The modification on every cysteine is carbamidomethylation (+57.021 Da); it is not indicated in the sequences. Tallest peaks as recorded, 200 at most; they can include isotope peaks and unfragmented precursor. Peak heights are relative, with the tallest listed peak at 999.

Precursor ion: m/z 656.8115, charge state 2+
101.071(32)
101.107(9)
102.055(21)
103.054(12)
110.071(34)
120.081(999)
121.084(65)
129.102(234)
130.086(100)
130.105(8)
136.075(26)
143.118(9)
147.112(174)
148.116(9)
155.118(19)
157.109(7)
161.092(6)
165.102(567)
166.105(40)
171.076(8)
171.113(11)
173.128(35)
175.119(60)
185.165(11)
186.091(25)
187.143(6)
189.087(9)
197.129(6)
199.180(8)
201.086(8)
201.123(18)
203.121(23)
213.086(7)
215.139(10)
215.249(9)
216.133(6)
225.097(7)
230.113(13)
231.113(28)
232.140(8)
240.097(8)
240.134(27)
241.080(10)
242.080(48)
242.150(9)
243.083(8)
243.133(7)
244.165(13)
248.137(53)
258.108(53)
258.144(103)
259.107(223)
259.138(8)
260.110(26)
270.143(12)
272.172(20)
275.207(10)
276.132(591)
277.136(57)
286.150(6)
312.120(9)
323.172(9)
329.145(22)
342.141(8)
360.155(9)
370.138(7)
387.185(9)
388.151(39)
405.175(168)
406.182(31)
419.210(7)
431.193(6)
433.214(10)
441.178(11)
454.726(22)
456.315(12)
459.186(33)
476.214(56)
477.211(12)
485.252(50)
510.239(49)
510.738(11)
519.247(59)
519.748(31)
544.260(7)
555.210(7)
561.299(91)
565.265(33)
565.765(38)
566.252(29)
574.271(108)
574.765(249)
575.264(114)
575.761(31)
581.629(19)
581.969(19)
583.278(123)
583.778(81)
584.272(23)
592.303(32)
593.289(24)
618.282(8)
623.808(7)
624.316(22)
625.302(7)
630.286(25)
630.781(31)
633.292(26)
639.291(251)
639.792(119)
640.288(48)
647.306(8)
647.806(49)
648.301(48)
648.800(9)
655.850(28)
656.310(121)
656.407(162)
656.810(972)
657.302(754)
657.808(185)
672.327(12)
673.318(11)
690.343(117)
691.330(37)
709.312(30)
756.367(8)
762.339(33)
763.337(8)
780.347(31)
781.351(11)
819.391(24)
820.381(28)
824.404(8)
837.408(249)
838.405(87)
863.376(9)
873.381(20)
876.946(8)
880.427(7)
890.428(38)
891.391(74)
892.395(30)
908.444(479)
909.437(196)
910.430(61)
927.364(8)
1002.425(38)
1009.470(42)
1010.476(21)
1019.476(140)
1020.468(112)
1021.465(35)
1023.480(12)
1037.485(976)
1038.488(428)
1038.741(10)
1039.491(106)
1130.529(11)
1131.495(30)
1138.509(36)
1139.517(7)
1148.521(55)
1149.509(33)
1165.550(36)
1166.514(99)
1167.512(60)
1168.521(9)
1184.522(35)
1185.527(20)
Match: FQEAFEREEK - 0.99
Modified residues: none; Chemical formula: C58H85N15O20; Monoisotopic mass: 1311.6095 Da; Error: -0.8 ppm; Share of listed intensity explained: 66%; Bond coverage: 9 of 9; Measured neutral mass: 1311.608 Da; Order not shown by the fragments: none
Matched peaks: 101.07 imm Q | 101.11 imm K | 102.06 imm E | 120.08 imm F | 121.08 imm F isotope | 129.10 y1-H2O | 130.09 y1-NH3 | 130.11 y1-H2O isotope | 147.11 y1 | 148.12 y1 isotope | 201.09 int(EA) | 230.11 int(QE-CO) | 240.10 int(QE-H2O) | 248.14 a2 | 258.11 int(QE) | 258.14 y2-H2O | 259.11 b2-NH3 | 260.11 b2-NH3 isotope | 276.13 b2 | 277.14 b2 isotope | 286.15 int(ER) | 329.15 int(QEA) | 387.19 y3-H2O | 388.15 b3-NH3 | 405.18 b3 | 406.18 b3 isotope | 419.21 y6 2+ | 454.73 y7 2+ | 459.19 b4-NH3 | 476.21 b4 | 510.24 b8-H2O 2+ | 510.74 b8-H2O 2+ isotope | 519.25 b8 2+ | 519.75 b8 2+ isotope | 561.30 y4 | 574.27 y9-H2O 2+ | 574.77 b9-H2O 2+ | 575.26 b9-H2O 2+ isotope | 575.76 b9-H2O 2+ 2nd isotope | 583.28 y9 2+ | 583.78 y9 2+ isotope | 647.81 precursor-H2O 2+ | 656.81 precursor 2+ | 672.33 y5-H2O | 673.32 y5-NH3 | 690.34 y5 | 819.39 y6-H2O | 820.38 y6-NH3 | 837.41 y6 | 838.41 y6 isotope | 880.43 a7 | 890.43 b7-H2O | 891.39 b7-NH3 | 892.40 b7-NH3 isotope | 908.44 b7 | 1009.47 a8 | 1010.48 a8 isotope | 1019.48 b8-H2O | 1037.49 b8 | 1038.49 b8 isotope | 1039.49 b8 2nd isotope | 1148.52 b9-H2O | 1165.55 y9 | 1166.51 b9 | 1167.51 b9 isotope | 1168.52 b9 2nd isotope

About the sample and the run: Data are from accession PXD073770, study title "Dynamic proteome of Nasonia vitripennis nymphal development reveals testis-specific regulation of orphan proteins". organism=Nasonia vitripennis. Proteomic profiling of heads, legs and testes of Nasonia vitripennis males across four successive pupal stages (white, red-eyed white, bicolor, black nymph), with a focus on testis differentiation. Each tissue and stage was sampled as three independent pools of 64 wasps. Protease for the digest: trypsin. The mass spectrometer used for acquisition was Q Exactive HF.